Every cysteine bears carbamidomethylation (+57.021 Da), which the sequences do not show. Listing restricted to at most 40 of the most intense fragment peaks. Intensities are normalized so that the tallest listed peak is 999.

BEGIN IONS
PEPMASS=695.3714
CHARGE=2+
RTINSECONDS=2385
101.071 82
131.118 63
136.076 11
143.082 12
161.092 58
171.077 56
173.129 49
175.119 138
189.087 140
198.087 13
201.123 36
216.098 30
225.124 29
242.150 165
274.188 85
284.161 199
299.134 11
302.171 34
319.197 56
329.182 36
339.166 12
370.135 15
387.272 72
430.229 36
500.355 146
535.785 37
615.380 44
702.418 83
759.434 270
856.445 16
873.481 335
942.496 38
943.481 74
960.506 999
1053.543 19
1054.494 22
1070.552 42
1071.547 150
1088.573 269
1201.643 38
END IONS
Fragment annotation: 175.119 y1, 274.188 y2, 387.272 y3, 500.355 y4, 615.380 y5, 702.418 y6, 759.434 y7, 873.481 y8, 960.506 y9, 1088.573 y10, 1201.643 y11, 189.087 b2, 302.171 b3, 430.229 b4, 856.445 y8-NH3, 942.496 y9-H2O, 943.481 y9-NH3, 1070.552 y10-H2O, 1071.547 y10-NH3, 535.785 y10-H2O++, 171.077 b2-H2O, 284.161 b3-H2O, 161.092 a2, 173.129 internal-SL-CO, 198.087 internal-QS-H2O, 201.123 internal-SL, 216.098 internal-QS, 242.150 internal-LQ, 329.182 internal-SLQ, 101.071 immonium Q
Interpretation: TSLQSNGSDLLVR (confident)
Modifications: none; Chemical formula: C57H100N18O22; Intensity explained: 94%; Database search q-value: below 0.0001; From protein: Cryptochrome DASH (SMACR_01274, A0A8S8ZWB4); Location: 93-105; Residues whose order the peaks leave open: T1-S2

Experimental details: The sample was sourced from Sordaria macrospora. Recorded for this sample: strain: R19027 (wild type); genotype: wild type; genome: PRJNA391581; material: mycelium; time: 7 days; medium: BMM liquid medium; method: trypsin digestion, pH 8. enzyme=trypsin.